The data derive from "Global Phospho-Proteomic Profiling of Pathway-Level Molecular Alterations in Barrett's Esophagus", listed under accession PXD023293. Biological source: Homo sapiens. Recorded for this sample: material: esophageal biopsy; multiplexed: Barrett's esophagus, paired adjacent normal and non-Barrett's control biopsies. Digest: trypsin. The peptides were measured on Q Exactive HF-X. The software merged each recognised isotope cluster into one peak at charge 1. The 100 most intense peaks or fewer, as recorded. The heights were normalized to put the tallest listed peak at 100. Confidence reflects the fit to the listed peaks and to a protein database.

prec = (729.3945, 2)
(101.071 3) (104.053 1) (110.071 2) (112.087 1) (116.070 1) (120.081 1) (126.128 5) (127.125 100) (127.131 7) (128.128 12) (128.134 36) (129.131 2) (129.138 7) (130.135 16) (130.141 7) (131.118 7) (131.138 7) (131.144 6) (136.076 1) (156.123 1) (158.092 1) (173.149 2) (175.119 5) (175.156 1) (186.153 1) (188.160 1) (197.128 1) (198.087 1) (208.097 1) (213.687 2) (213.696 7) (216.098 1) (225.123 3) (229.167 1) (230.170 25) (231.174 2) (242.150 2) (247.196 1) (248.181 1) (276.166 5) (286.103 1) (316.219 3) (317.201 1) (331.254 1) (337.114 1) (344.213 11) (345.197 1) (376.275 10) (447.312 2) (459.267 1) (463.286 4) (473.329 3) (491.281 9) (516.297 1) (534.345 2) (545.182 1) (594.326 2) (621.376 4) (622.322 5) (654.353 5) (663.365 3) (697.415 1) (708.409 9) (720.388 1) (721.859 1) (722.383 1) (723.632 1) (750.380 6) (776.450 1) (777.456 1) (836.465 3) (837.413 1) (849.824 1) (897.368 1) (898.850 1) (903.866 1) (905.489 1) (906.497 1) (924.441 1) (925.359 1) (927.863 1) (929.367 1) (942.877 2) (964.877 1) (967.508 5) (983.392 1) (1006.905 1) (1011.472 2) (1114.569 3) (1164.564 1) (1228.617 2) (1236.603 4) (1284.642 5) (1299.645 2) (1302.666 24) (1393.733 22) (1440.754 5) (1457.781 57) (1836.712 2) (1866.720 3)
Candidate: (+229.16)-NFMQSSSAK(+229.16)
P(correct): 0.99
PTMs: a TMT 6/10/11-plex tag on the N-terminus and a TMT 6/10/11-plex tag on K9
Theoretical neutral mass: 1456.7750 Da
Intensity explained: 71%
Bonds covered: 8 of 8
Source protein: Synaptopodin-2 (SYNPO2, Q9UMS6)
Position in protein: 744-752
Species: Homo sapiens
Peptide ends: one end was not made by the enzyme
Residues whose order the peaks leave open: none
Annotation: 127.125 = reporter, 1457.781 = prec, 128.134 = reporter, 230.170 = tag ion, 130.135 = reporter, 128.128 = reporter, 344.213 = b1, 376.275 = y1, 491.281 = b2, 708.409 = y5, 127.131 = reporter, 131.138 = reporter, 129.138 = reporter, 130.141 = reporter, 131.144 = reporter, 750.380 = b4, 126.128 = reporter, 622.322 = b3, 967.508 = y7, 621.376 = y4, 463.286 = a2, 836.465 = y6, 101.071 = imm Q, 316.219 = a1, 1114.569 = y8, 447.312 = y2, 1011.472 = b7, 534.345 = y3, 594.326 = a3, 129.131 = reporter, 231.174 = tag ion 13C, 722.383 = a4, 837.413 = b5, 120.081 = imm F, 924.441 = b6, 720.388 = prec-H2O++, 104.053 = imm M